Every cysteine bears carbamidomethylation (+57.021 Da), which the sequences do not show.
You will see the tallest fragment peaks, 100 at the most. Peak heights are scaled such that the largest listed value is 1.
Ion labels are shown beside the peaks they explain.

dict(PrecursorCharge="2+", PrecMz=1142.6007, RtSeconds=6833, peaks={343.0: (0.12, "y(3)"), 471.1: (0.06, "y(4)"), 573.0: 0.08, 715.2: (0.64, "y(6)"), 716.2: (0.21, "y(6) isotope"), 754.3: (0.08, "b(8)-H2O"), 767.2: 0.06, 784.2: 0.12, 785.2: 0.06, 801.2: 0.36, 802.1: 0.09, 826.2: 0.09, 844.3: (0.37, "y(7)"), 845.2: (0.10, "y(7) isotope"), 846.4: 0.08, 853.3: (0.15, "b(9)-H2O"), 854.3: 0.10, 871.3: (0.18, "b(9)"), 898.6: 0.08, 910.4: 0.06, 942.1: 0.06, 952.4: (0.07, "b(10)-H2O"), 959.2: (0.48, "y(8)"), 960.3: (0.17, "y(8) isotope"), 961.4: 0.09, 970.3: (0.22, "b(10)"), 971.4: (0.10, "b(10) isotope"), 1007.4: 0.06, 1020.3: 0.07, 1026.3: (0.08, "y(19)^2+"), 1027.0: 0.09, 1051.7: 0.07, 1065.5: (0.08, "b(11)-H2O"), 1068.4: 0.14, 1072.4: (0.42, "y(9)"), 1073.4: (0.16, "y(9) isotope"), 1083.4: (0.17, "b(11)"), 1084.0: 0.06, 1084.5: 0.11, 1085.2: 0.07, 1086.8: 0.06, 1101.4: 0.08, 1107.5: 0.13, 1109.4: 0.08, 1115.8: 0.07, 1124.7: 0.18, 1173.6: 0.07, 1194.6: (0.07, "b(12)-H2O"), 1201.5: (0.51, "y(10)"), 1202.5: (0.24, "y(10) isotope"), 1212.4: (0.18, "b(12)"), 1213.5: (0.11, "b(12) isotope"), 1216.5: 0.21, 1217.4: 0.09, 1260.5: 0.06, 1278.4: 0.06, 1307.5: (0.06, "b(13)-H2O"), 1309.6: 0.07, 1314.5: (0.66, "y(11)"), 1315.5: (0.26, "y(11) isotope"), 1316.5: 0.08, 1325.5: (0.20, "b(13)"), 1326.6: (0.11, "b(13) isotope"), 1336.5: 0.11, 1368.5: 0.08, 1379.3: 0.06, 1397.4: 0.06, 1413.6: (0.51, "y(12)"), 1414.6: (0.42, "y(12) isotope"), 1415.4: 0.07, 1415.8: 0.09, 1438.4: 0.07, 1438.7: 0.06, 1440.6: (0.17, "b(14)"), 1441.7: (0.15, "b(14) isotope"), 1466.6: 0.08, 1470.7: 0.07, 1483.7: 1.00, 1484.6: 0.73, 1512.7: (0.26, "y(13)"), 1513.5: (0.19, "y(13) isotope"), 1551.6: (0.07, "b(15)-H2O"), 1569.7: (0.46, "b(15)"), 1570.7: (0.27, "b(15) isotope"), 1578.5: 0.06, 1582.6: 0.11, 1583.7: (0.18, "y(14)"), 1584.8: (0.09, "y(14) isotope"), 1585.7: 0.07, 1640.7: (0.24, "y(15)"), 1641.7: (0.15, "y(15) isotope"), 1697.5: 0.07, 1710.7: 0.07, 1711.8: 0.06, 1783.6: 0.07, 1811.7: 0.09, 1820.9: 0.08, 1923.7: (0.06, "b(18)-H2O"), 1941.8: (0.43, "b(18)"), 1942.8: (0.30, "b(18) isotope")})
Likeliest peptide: TMLQGLGAVVLEIDEPFQPAR
Chance of being right: 99%
Runners-up: n/a
PTMs: none
Formula: C102H166N26O31S
Calculated mass: 2283.1933 Da
Error: -2.8 ppm
Share of listed intensity explained: 62%
Backbone bonds with an ion: 13 of 20
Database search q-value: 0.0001
Residues the ladder does not order: T1-M2, L3-L6, P16-F17, P19-R21

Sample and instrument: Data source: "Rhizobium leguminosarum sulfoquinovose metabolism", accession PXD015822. The analysed material came from Rhizobium cf. leguminosarum. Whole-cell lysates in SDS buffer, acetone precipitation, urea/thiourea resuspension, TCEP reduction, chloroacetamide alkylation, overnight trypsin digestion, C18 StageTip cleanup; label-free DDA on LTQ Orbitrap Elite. Sample details: material: whole cell lysate; treatment: sulfoquinovose. Protease for the digest: trypsin. Instrument = LTQ Orbitrap Elite; fragmentation = CID. Fragments were measured at unit resolution, so match them within 0.5 m/z.